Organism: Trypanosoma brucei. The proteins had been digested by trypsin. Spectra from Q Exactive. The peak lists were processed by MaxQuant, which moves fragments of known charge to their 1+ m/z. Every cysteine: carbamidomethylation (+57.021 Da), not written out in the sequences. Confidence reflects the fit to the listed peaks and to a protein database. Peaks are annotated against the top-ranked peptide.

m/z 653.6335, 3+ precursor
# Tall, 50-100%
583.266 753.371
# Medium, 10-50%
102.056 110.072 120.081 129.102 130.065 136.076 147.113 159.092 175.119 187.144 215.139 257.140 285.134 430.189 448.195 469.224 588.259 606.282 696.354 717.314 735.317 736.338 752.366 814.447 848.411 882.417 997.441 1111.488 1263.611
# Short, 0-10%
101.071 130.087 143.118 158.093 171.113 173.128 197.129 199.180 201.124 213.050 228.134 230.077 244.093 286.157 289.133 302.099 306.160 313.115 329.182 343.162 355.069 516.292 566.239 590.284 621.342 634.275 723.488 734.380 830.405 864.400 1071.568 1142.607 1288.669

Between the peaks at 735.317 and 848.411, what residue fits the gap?
The gap is 113.094, which matches leucine or isoleucine (L/I), residue mass 113.084.

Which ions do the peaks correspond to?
{"y1": 175.119, "y2": 306.160, "y3": 469.224, "y4": 583.266, "y5": 696.354, "y6": 753.371, "y7": 882.417, "y8": 997.441, "y9": 1111.488, "b2": 285.134, "b3": 448.195, "b4": 634.275, "b5": 735.317, "b6": 848.411, "y1-NH3": 158.093, "y2-NH3": 289.133, "y4-NH3": 566.239, "y6-NH3": 736.338, "y7-H2O": 864.400, "b3-H2O": 430.189, "b5-H2O": 717.314, "b6-H2O": 830.405, "a2": 257.140, "a4": 606.282, "GI-CO internal": 143.118, "GI internal": 171.113, "TL-CO internal": 187.144, "TL-H2O internal": 197.129, "TL internal": 215.139, "LN internal": 228.134, "ND internal": 230.077, "DEG internal": 302.099, "TLN internal": 329.182, "LND internal": 343.162, "immonium E": 102.056, "immonium H": 110.072, "immonium F": 120.081, "immonium Y": 136.076, "immonium W": 159.092}

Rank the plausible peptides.
HFYWTLNDEGINYMR
ID confidence: near certain, 99%

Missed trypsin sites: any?
Zero.

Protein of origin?
40S ribosomal protein S10, putative (Tb10.70.1690, Q38B67), residues 117 to 131; number of other genes with the same peptide: 1.

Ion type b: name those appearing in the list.
b2, b3, b4, b5 and b6.

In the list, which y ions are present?
y1, y2, y3, y4, y5, y6, y7, y8 and y9.